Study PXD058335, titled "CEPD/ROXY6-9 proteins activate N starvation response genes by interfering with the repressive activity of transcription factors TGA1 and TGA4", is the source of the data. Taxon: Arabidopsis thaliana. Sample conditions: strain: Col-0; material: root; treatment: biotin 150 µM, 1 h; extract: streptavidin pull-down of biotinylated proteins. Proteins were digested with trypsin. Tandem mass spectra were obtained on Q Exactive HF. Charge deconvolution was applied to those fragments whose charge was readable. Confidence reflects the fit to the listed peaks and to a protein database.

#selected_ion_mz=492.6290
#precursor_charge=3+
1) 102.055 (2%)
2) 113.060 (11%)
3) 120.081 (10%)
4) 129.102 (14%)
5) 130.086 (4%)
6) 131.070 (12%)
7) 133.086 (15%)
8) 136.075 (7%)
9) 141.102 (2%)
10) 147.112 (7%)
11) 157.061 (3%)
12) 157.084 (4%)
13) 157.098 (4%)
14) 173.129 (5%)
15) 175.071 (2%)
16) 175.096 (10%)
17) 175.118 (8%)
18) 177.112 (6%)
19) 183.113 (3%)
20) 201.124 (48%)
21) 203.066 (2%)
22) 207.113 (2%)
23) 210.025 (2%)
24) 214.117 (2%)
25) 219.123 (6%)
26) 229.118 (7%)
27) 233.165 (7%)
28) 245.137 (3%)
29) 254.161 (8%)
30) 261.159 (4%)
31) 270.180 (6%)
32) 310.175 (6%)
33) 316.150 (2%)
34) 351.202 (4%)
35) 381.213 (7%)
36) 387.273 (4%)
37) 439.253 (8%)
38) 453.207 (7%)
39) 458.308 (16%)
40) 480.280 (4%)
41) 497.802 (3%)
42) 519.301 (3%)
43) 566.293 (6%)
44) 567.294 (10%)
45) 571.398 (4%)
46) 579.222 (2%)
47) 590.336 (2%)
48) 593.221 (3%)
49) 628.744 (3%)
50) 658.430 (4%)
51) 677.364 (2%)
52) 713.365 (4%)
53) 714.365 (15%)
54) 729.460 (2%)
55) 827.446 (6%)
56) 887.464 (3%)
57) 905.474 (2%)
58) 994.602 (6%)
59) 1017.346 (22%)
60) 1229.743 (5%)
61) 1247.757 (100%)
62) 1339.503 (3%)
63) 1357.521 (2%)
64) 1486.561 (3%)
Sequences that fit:
#1 DLPRPPAASLAVIR [99%]
Modified residues: none
Elemental formula: C66H114N20O18
Error: +2.1 ppm
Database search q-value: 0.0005
Ions assigned:
175.118 y(1)
201.124 a(2)
229.118 b(2)
254.161 PR internal
387.273 y(3)
458.308 y(4)
497.802 y(10)^2
519.301 PRPPA internal
571.398 y(5)
590.336 PRPPAA internal
658.430 y(6)
729.460 y(7)
887.464 b(9)-H2O
905.474 b(9)
994.602 y(10)
1229.743 y(12)-H2O
1247.757 y(12)